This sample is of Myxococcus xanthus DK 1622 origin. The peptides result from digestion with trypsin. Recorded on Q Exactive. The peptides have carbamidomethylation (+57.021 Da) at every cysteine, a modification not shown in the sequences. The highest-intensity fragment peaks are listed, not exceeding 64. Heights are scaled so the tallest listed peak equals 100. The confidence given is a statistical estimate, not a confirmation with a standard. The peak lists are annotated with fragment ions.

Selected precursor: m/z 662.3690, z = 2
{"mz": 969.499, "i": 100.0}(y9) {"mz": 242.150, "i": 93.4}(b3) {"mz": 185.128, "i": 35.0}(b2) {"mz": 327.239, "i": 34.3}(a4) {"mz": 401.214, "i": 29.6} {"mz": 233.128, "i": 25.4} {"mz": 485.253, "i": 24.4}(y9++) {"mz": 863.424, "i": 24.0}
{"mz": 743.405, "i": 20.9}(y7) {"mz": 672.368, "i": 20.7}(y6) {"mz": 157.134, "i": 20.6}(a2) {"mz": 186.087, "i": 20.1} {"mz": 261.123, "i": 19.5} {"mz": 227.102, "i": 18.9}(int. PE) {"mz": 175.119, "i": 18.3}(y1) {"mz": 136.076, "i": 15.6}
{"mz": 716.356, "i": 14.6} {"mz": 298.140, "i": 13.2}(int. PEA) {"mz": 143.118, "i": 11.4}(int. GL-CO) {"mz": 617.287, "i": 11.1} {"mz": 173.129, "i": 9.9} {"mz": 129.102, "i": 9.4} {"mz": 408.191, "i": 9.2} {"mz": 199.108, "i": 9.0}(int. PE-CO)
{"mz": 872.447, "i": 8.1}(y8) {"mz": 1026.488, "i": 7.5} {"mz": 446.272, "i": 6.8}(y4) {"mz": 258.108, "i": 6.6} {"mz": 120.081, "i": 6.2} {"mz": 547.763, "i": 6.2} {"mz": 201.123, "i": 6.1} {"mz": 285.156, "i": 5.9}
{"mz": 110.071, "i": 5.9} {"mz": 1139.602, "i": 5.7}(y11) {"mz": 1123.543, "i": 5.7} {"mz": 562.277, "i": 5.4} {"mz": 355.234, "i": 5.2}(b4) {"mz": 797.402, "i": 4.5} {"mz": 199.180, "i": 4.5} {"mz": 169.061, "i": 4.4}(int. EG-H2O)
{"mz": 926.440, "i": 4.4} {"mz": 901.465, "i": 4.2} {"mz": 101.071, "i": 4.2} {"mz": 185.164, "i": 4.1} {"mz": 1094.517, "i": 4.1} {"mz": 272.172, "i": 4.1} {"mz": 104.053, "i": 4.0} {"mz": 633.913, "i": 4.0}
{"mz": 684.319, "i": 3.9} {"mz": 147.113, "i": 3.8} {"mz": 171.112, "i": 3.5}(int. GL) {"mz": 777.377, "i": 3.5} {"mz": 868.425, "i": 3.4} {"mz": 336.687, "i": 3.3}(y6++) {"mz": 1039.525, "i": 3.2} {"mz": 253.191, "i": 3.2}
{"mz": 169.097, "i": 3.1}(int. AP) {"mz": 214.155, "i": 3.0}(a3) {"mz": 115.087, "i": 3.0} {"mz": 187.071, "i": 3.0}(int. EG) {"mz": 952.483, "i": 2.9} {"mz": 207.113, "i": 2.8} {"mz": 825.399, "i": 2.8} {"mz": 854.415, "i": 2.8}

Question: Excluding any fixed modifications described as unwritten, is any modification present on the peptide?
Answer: No reportable modification.

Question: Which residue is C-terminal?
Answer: Arginine (R).

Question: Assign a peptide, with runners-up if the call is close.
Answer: LAGLPEAPEGTLR - 0.99

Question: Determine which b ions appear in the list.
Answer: b2, b3 and b4.

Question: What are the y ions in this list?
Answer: y1, y4, y6, y7, y8, y9 and y11.

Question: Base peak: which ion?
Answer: Ion y9 is the peak at m/z 969.499: the last 9 residues (PEAPEGTLR), charge 1+.